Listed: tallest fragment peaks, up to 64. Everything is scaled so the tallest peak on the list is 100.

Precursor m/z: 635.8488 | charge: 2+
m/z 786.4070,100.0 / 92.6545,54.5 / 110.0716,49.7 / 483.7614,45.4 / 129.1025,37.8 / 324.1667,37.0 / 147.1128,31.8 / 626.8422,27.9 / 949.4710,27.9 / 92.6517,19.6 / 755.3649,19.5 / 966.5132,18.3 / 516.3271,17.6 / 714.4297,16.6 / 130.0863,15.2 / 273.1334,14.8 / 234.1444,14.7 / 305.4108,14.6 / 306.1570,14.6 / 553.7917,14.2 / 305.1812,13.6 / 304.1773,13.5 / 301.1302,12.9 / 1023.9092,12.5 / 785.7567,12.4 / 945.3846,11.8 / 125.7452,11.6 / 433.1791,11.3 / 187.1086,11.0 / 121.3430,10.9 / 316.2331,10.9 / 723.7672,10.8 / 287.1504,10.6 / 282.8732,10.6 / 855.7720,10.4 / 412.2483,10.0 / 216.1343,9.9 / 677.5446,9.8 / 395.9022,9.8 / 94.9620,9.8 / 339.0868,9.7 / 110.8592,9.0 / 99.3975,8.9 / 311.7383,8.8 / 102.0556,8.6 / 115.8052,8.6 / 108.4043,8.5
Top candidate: FRVLPTHDASK, very high
Elemental formula: C57H91N17O16
Error: +0.1 ppm
Share of listed intensity explained: 41%
Backbone bonds with an ion: 6 of 10
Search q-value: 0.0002
Protein match: Filamin B (FLNB, A0A671XTP3)
Position in protein: 1516-1526
Measured neutral mass: 1269.683 Da
Marked peaks:
m/z 786.4070,100.0 "n/a" / 92.6545,54.5 "n/a" / 110.0716,49.7 "Imm-H" / 483.7614,45.4 "b8++" / 129.1025,37.8 "y1-H2O+" / 324.1667,37.0 "n/a" / 147.1128,31.8 "y1+" / 626.8422,27.9 "parent-H2O++" / 949.4710,27.9 "n/a" / 92.6517,19.6 "n/a" / 755.3649,19.5 "y7+" / 966.5132,18.3 "b8+" / 516.3271,17.6 "b4+" / 714.4297,16.6 "b6+" / 130.0863,15.2 "y1-NH3+" / 273.1334,14.8 "n/a" / 234.1444,14.7 "y2+" / 305.4108,14.6 "n/a" / 306.1570,14.6 "n/a" / 553.7917,14.2 "b10-H2O++" / 305.1812,13.6 "y3+" / 304.1773,13.5 "b2+" / 301.1302,12.9 "n/a" / 1023.9092,12.5 "n/a" / 785.7567,12.4 "n/a" / 945.3846,11.8 "n/a" / 125.7452,11.6 "n/a" / 433.1791,11.3 "n/a" / 187.1086,11.0 "n/a" / 121.3430,10.9 "n/a" / 316.2331,10.9 "n/a" / 723.7672,10.8 "n/a" / 287.1504,10.6 "b2-NH3+" / 282.8732,10.6 "n/a" / 855.7720,10.4 "n/a" / 412.2483,10.0 "n/a" / 216.1343,9.9 "y2-H2O+" / 677.5446,9.8 "n/a" / 395.9022,9.8 "n/a" / 94.9620,9.8 "n/a" / 339.0868,9.7 "n/a" / 110.8592,9.0 "n/a" / 99.3975,8.9 "n/a" / 311.7383,8.8 "n/a" / 102.0556,8.6 "n/a" / 115.8052,8.6 "n/a" / 108.4043,8.5 "n/a"

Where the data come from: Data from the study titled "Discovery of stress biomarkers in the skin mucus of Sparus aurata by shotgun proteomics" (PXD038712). Sample source (organism): Sparus aurata. Conditions of this sample: material: skin mucus; treatment: hypoxia. Enzyme: trypsin. Data were collected on Q Exactive.